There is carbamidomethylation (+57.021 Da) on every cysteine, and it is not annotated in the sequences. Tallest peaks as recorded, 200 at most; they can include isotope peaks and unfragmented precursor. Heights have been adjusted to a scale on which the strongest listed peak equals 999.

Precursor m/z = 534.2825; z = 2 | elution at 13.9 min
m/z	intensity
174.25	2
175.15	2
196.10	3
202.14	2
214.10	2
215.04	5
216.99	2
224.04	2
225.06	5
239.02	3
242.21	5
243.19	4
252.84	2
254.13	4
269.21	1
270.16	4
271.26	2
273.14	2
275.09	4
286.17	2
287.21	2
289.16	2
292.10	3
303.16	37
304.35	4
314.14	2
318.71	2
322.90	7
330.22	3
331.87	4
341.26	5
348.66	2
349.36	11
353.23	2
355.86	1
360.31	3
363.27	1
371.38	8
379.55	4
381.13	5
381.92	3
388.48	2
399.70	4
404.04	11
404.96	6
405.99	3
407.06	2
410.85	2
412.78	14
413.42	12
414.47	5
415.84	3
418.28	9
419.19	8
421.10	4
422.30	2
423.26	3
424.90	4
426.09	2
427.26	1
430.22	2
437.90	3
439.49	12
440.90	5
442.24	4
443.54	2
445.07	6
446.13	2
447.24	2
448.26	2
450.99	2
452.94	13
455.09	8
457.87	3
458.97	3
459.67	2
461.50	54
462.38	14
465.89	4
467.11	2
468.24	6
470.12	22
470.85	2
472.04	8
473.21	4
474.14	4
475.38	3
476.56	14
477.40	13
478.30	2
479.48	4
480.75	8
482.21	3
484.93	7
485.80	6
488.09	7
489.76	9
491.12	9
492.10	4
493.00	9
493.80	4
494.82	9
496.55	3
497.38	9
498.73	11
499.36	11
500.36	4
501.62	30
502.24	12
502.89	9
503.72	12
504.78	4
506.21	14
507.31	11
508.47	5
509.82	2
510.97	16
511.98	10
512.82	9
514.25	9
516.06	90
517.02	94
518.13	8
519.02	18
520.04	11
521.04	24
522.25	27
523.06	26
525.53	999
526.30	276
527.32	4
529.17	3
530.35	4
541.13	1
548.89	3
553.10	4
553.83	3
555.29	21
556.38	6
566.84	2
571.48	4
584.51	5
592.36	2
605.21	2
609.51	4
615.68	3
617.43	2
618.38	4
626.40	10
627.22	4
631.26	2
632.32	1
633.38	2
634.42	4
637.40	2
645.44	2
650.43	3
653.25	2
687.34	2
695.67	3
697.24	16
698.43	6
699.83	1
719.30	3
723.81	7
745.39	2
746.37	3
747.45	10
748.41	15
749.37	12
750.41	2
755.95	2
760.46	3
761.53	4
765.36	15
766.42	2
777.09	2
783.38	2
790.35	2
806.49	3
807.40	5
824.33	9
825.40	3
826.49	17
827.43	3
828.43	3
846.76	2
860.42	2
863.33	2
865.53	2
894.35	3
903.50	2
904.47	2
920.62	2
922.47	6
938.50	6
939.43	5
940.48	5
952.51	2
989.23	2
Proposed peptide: QLEAAHDRK
Probability correct: 0.98
Mods: none
Molecular formula: C44H74N16O15
Calculated monoisotopic mass: 1066.5520 Da
Precursor mass error: -1.4 ppm
Matched intensity: 41%
Bond coverage: 3 of 8
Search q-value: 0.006
Source protein: UPF0603 protein Rv2345 (Rv2345, P9WFJ5)
Location: 557-565
Taxon: Mycobacterium tuberculosis
Neutral mass: 1066.550 Da
Identified fragments: 303.16 is y2; 470.12 is y8²⁺; 525.53 is p-H2O²⁺; 555.29 is y4; 556.38 is y4 iso1

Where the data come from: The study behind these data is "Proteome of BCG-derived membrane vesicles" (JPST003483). Taxonomy: Mycobacterium tuberculosis variant bovis BCG. Sample conditions: strain: BCG; material: membrane vesicles; extract: SDS-PAGE in-gel tryptic digest. For digestion, trypsin was used. Spectra from LTQ Orbitrap Velos Pro. Fragment tolerance: 0.5 m/z.